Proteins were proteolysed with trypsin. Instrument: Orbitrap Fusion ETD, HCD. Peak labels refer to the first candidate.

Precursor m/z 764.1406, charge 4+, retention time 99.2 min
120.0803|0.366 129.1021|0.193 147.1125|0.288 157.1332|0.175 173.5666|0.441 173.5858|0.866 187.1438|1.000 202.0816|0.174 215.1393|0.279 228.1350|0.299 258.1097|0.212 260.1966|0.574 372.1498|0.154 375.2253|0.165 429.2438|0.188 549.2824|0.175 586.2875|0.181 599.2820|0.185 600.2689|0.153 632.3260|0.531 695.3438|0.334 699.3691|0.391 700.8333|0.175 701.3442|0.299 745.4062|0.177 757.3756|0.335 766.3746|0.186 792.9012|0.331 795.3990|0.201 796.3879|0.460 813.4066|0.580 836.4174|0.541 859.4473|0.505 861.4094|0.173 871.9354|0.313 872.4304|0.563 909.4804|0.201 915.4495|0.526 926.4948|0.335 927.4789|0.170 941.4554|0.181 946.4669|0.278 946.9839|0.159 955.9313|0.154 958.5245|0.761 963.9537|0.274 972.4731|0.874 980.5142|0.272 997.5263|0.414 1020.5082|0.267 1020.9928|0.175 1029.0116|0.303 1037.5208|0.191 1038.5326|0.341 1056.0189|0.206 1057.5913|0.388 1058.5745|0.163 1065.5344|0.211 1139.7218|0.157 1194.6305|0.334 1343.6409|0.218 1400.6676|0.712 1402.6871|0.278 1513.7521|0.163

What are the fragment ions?
y1-18 = 129.1021 | y1 = 147.1125 | a2 = 187.1438 | int. NS = 202.0816 | b2 = 215.1393 | int. NL = 228.1350 | int. QE = 258.1097 | y2 = 260.1966 | int. QEN = 372.1498 | y3 = 375.2253 | b5 = 586.2875 | y6 = 632.3260 | b6 = 699.3691 | y13^2 = 700.8333 | y7 = 745.4062 | y14^2 = 757.3756 | y15^2 = 792.9012 | b7-18 = 795.3990 | b7-17 = 796.3879 | b7 = 813.4066 | y16^2 = 836.4174 | y8 = 859.4473 | y17^2 = 871.9354 | y17^2 13C = 872.4304 | b8-17 = 909.4804 | y18^2 = 915.4495 | b8 = 926.4948 | y9 = 958.5245 | y19-17^2 = 963.9537 | y19^2 = 972.4731 | b9-17 = 980.5142 | b9 = 997.5263 | y20-17^2 = 1020.5082 | y20^2 = 1029.0116 | y21-17^2 = 1056.0189 | y10 = 1057.5913 | y11 = 1194.6305 | y12 = 1343.6409 | y13 = 1400.6676 | y14 = 1513.7521

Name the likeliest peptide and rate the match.
TIQENLNLALNSASAIGC[+45.9877]HVVNIGAEDLK - secure